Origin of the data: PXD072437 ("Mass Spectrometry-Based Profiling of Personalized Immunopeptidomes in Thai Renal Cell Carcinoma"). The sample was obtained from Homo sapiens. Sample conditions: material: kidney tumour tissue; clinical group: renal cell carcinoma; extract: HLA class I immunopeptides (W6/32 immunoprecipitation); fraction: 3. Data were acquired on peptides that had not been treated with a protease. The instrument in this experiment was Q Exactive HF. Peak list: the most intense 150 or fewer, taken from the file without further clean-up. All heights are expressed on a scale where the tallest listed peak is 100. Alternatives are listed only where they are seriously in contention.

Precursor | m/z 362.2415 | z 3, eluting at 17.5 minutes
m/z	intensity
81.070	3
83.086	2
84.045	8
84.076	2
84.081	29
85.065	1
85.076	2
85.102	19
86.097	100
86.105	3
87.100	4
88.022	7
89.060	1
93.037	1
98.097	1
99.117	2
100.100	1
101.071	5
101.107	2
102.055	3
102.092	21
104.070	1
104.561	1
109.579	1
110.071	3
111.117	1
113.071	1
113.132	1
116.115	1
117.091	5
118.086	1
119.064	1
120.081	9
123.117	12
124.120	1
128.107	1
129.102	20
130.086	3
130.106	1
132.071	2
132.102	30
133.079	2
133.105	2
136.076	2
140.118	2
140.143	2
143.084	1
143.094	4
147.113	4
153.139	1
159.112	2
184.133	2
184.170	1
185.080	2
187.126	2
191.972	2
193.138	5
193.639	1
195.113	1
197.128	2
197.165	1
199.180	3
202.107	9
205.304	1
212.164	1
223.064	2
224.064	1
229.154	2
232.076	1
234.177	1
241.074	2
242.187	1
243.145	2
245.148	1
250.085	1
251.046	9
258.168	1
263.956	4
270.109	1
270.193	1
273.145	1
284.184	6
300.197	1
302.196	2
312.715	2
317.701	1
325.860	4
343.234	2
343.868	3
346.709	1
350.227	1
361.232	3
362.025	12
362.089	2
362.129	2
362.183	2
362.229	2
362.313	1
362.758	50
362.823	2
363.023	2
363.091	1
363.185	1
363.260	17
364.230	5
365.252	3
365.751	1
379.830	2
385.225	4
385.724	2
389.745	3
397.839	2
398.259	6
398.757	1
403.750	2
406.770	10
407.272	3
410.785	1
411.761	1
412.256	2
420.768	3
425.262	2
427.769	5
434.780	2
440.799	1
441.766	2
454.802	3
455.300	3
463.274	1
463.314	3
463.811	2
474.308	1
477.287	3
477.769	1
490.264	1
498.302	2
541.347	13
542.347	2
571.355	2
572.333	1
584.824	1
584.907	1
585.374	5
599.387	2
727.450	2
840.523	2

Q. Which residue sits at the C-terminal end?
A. That is leucine or isoleucine (L/I).

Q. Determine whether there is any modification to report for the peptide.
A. No, none.

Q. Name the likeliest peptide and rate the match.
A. KLTKQQLIL
Conf.: strong
Could also be: n/a

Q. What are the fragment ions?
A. Q-NH3 immonium (84.045), K-NH3 immonium (84.081), L/I immonium (86.097), L/I immonium M+1 (87.100), Q immonium (101.071), a1+ (101.107), y1+ (132.102), y1+ M+1 (133.105), b2+ (242.187), b5++ (300.197), b3+ (343.234), b6++ (364.230), b7-H2O++ (411.761), b7-NH3++ (412.256), b7++ (420.768), int. KQQL (498.302), b5+ (599.387), b6+ (727.450), b7+ (840.523)

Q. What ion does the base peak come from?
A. m/z 86.097 is L/I immonium: the immonium ion of leucine or isoleucine.

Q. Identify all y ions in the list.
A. y1.